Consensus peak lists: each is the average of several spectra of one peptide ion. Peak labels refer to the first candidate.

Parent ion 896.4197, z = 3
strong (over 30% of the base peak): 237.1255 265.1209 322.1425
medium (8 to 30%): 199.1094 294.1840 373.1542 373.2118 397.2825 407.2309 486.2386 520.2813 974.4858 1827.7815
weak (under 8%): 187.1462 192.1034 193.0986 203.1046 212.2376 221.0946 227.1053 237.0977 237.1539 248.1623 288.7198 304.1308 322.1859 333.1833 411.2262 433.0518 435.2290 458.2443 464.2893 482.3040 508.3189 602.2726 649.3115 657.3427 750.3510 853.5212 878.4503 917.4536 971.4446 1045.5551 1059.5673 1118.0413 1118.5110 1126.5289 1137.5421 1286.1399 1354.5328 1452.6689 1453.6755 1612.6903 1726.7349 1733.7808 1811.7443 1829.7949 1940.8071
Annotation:
193.0986 → int(YG-CO)
199.1094 → int(PT)
221.0946 → int(YG)
227.1053 → int(PE)
237.1255 → a2+
265.1209 → b2+
304.1308 → b3-H2O+
322.1425 → b3+
373.2118 → y3+
407.2309 → a4+
435.2290 → b4+
520.2813 → y4+
657.3427 → y5+
917.4536 → y7+
971.4446 → y16++
974.4858 → y8+
1118.5110 → y19-NH3++
1137.5421 → y9+
1452.6689 → y12+
1453.6755 → y12+ isotope
1612.6903 → y13+
1811.7443 → y15-NH3+
Peptide: TYGLPTLITN[Deamidated]C[Carbamidomethyl]SNNYGPYHFPEK (0.65); TYGLPTLITNC[Carbamidomethyl]SNN[Deamidated]YGPYHFPEK (0.15); TYGLPTLITNC[Carbamidomethyl]SN[Deamidated]NYGPYHFPEK (0.15)
These differ only in where the modification sits.
Protein match: dTDP-glucose 4,6-dehydratase 2 (rffG, P27830); Protein positions: 177-199

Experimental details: The sample under study is from Escherichia coli. Fragmented by HCD.